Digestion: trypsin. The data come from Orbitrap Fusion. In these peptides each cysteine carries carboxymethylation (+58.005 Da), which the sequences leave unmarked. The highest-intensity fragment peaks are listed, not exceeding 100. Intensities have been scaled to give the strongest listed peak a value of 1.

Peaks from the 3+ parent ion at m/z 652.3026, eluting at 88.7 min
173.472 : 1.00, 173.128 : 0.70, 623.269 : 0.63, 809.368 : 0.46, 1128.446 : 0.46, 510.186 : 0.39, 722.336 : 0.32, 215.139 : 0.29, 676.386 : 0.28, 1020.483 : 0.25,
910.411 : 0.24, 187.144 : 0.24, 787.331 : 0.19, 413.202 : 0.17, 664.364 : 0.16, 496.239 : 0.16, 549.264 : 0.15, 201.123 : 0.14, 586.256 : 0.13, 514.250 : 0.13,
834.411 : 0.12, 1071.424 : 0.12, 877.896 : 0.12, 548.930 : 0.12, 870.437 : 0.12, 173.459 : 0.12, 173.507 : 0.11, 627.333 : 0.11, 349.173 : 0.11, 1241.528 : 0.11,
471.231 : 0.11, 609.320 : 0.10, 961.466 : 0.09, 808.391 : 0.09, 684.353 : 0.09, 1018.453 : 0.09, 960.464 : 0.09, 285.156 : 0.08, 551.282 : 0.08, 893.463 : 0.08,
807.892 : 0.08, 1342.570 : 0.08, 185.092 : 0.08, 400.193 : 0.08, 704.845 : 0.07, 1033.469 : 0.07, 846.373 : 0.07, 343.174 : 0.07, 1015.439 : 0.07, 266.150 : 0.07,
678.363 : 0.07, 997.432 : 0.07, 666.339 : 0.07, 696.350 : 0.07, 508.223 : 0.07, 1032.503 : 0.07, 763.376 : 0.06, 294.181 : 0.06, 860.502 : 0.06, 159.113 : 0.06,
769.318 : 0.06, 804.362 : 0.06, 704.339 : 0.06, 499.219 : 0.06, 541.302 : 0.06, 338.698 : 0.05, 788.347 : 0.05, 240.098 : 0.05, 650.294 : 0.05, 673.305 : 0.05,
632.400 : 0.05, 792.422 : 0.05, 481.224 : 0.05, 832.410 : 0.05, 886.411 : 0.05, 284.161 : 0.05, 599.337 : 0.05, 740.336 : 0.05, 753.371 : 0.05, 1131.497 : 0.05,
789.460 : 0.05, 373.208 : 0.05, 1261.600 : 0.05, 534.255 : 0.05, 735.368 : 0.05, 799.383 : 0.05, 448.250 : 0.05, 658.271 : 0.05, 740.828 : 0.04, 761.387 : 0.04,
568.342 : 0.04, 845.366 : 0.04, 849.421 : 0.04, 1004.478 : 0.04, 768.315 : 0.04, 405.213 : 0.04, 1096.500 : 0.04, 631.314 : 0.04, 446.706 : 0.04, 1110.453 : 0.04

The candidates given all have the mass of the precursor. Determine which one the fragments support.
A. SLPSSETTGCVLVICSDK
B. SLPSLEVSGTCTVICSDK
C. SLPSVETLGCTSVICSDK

Option C.

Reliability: 90%
Could also be: SLPSEVTLGCTSVICSDK (10%)
Annotation (first sequence):
m/z 173.128: a2
m/z 201.123: b2
m/z 266.150: internal PSV-H2O
m/z 284.161: internal PSV
m/z 349.173: y3
m/z 413.202: internal PSVE
m/z 446.706: y8-H2O++
m/z 510.186: y4
m/z 514.250: internal PSVET
m/z 623.269: y5
m/z 627.333: internal PSVETL
m/z 696.350: b7-H2O
m/z 704.339: y6-H2O
m/z 722.336: y6
m/z 809.368: y7
m/z 877.896: y16++
m/z 910.411: y8
m/z 1071.424: y9
m/z 1110.453: y10-H2O
m/z 1128.446: y10
m/z 1241.528: y11
m/z 1342.570: y12